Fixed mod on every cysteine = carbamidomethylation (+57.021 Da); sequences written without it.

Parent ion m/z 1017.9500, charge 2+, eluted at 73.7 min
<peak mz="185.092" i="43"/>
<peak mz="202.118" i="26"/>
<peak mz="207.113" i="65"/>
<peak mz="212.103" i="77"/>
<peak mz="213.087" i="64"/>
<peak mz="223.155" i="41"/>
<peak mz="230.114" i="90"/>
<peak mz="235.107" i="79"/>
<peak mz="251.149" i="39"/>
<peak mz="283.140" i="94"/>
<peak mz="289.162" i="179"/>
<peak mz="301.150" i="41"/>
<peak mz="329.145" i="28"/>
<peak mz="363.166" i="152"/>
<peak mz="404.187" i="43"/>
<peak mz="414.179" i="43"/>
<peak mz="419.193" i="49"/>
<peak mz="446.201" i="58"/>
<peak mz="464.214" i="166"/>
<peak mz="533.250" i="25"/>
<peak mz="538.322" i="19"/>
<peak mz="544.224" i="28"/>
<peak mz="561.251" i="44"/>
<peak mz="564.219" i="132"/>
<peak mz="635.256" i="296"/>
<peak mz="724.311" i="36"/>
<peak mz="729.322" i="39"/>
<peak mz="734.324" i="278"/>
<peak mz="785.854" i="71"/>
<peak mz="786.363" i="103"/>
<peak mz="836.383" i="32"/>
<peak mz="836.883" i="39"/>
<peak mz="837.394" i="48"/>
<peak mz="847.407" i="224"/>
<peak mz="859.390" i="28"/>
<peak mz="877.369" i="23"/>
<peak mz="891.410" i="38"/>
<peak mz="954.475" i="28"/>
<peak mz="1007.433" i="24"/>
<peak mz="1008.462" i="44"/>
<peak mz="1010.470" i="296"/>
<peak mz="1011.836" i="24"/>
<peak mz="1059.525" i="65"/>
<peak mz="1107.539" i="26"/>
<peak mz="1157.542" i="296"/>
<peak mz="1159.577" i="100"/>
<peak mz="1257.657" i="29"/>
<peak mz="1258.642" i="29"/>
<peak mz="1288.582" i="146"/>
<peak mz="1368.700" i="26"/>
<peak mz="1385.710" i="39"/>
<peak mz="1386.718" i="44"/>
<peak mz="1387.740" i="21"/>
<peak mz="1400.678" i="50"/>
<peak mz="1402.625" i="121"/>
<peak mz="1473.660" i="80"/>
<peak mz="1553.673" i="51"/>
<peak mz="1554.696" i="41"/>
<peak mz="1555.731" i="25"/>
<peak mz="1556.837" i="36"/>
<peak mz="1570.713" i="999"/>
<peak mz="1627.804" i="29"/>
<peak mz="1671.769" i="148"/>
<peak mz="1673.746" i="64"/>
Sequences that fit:
1. YAQTPANMFYIVACDNR as its M+1 isotope (0.90)
Modifications: only the fixed ones | Chemical formula: C89H132N24O27S2 | Backbone bonds with an ion: 14 of 16 | Measured neutral mass: 2033.885 Da (M+1 peak) | Residues the ladder does not order: Y1-A2, N16-R17
What each peak is:
1570.713 y13
1157.542 y9
635.256 y5
1010.470 y8
734.324 y6
847.407 y7
289.162 y2
464.214 b4
363.166 b3
1671.769 y14
1288.582 y10
564.219 y4
1402.625 y11
786.363 y13^2+ 13C
283.140 int(PAN)
230.114 int(QT)
1473.660 y12
235.107 b2
212.103 int(QT-H2O)
785.854 y13^2+
207.113 a2
446.201 b4-H2O
1553.673 y13-NH3
1008.462 precursor-H2O^2+
561.251 int(PANMF)
404.187 y3
414.179 int(PANM)
301.150 int(AQT)
836.883 y14^2+ 13C
729.322 b7-NH3
891.410 y15-H2O^2+
724.311 int(PANMFY)
836.383 y14^2+
202.118 int(QT-CO)
1007.433 b9-NH3

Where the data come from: In terms of species, the sample is from Homo sapiens. The sample: material: exosomes (extracellular vesicles) from AML blasts; clinical group: acute myeloid leukemia; method: LC-MS/MS, Q Exactive. Enzyme: trypsin. Fragmentation = HCD.